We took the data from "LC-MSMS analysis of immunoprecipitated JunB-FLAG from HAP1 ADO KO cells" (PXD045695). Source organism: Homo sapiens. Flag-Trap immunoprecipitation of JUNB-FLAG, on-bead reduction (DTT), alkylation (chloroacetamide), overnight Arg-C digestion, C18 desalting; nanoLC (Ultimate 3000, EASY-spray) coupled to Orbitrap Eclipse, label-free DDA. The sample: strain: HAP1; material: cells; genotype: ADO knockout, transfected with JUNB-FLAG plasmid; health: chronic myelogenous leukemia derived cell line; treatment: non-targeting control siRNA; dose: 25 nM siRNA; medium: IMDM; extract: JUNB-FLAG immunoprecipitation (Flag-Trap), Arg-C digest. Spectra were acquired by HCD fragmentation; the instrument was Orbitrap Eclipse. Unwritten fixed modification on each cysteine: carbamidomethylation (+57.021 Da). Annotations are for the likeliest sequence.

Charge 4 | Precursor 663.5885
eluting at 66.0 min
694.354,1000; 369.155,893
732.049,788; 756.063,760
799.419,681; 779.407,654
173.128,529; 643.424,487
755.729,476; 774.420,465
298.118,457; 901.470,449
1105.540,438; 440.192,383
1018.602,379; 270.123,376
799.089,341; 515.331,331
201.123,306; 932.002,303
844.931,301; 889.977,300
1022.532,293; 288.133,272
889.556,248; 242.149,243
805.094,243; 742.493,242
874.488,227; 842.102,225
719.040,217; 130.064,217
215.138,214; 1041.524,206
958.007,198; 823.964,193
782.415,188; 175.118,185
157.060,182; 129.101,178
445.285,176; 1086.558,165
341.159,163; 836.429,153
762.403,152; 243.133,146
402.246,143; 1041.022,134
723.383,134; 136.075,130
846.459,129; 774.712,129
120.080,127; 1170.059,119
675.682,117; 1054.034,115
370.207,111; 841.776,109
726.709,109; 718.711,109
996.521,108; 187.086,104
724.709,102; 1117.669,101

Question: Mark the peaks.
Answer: Imm-F (120.080) | y1 (175.118) | internal ALG (242.149) | a2 (288.133) | b2-H2O (298.118) | b3-H2O (369.155) | y3 (402.246) | b4-H2O (440.192) | y7^2 (445.285) | y4 (515.331) | y5 (643.424) | y18^3 (694.354) | y19^3 (732.049) | y6 (742.493) | y20^3 (755.729) | y20^3 13C (756.063) | y21^3 (779.407) | y13^2 (782.415) | y14^2 (846.459) | y7 (889.556) | y15^2 (889.977) | y8 (1018.602) | y18^2 (1041.022) | y18^2 13C (1041.524) | y9 (1117.669)

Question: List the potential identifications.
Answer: EWAALGNMSKEDAMVEFVKLLNR
Certainty: secure, 99%

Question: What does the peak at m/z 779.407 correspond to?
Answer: Peak m/z 779.407 -> y21^3: the last 21 residues (AALGNMSKEDAMVEFVKLLNR), charge 3+.

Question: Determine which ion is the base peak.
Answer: m/z 694.354, ion y18^3, the last 18 residues (GNMSKEDAMVEFVKLLNR), charge 3+.

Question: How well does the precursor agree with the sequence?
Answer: m/z (calc) = 663.5885; error = +0.1 ppm.

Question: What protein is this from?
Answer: Golgi resident protein GCP60 (ACBD3, Q9H3P7), residues 145 to 167.